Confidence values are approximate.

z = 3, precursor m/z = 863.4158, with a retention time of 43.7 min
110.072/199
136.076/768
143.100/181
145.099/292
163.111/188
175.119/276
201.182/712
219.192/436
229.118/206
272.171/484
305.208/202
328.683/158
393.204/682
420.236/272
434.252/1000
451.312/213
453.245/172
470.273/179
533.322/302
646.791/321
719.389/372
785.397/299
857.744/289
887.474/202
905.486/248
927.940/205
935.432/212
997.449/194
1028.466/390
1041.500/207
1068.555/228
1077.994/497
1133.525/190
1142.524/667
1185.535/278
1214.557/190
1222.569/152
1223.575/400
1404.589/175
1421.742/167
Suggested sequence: (itraq8)-EVGEVSYVEMFNDENNRPR
Confidence: 0.99
Other contenders: none close
Modified residues: an iTRAQ 8-plex tag on the N-terminus
Calculated mass: 2587.2280 Da
Precursor mass error: -0.9 ppm
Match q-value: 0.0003
From protein: Putative heterogeneous nuclear ribonucleoprotein M-like isoform X1 (C7M84_020317, A0A3R7SHU0)
Location: 90-108
Precursor neutral mass: 2587.226 Da
Order not shown by the fragments: G3-E4, V5-S6, V8-E9, M10-D13, N15-R17
Fragment annotation:
* 136.076 = Imm-Y
* 175.119 = y1
* 229.118 = internal-EV
* 272.171 = y2
* 328.683 = y5 2+
* 393.204 = y6 2+
* 434.252 = b1
* 533.322 = b2
* 646.791 = y10 2+
* 719.389 = b4
* 785.397 = y6
* 857.744 = prec-NH3 3+
* 887.474 = b6-H2O
* 905.486 = b6
* 935.432 = y15 2+
* 997.449 = y8-NH3
* 1028.466 = y17 2+
* 1068.555 = b7
* 1077.994 = y18 2+
* 1404.589 = y11-NH3

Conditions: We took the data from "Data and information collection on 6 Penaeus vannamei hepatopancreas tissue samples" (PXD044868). The material is from Penaeus vannamei. Experimental condition: material: hepatopancreas; treatment: white spot syndrome virus infection; time: 12 h post infection. The sample was digested using trypsin. Which instrument? Q Exactive HF.